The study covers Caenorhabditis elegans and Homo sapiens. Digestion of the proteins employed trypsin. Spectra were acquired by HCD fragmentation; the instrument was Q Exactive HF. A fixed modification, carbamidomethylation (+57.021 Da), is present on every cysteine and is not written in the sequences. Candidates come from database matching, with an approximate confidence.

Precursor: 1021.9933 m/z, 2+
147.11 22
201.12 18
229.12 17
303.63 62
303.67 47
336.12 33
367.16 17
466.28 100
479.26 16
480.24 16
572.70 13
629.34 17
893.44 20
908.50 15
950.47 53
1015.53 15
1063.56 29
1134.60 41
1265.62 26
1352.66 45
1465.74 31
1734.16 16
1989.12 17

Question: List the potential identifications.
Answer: GYDLELSMALGTYYPPPR [0.99]

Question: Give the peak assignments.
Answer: [(466.28, "y_4"), (950.47, "y_8"), (1352.66, "y_12"), (1134.60, "y_10"), (336.12, "b_3"), (1465.74, "y_13"), (1063.56, "y_9"), (893.44, "y_7"), (201.12, "int(LS)"), (629.34, "y_5"), (229.12, "int(DL)")]

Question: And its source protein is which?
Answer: Helicase MOV-10 (MOV10, Q9HCE1, Homo sapiens), residues 282 to 299.